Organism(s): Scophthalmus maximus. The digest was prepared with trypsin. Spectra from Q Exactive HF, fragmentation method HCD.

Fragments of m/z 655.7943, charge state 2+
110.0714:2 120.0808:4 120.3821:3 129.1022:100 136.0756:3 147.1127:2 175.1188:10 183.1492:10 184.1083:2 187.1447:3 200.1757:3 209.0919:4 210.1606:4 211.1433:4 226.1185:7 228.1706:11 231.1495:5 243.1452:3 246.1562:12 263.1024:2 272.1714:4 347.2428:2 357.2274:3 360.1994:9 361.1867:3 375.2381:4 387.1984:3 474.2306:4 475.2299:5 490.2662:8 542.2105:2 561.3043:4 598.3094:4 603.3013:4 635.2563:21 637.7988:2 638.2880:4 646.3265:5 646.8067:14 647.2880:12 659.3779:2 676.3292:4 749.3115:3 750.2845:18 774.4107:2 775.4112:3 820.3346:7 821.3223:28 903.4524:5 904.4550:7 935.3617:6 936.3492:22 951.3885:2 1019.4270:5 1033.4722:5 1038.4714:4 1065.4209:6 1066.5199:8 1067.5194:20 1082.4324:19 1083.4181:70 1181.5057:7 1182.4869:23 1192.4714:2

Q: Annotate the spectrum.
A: 175.1188: y(1), 246.1562: y(2), 360.1994: y(3), 475.2299: y(4), 635.2563: y(5), 750.2845: y(6), 821.3223: y(7), 936.3492: y(8), 1083.4181: y(9), 542.2105: y(9)^2, 1182.4869: y(10), 228.1706: b(2), 375.2381: b(3), 490.2662: b(4), 561.3043: b(5), 676.3292: b(6), 951.3885: b(8), 210.1606: b(2)-18, 211.1433: b(2)-17, 357.2274: b(3)-18, 200.1757: a(2), 347.2428: a(3), 263.1024: FD internal, 120.0808: immonium F

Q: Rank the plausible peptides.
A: KVFDAN(deam)C(cam)DNAR (prob. 0.99)

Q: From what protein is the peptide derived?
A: IF rod domain-containing protein (F2P81_011969, A0A6A4ST99), residues 237 to 247; it is shared, with other genes numbering 2.

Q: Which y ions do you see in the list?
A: y1, y2, y3, y4, y5, y6, y7, y8, y9 and y10.

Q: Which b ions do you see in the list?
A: b2, b3, b4, b5, b6 and b8.

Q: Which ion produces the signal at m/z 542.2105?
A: The signal at m/z 542.2105 is annotated y(9)^2: the last 9 residues (FDANCDNAR), charge 2+.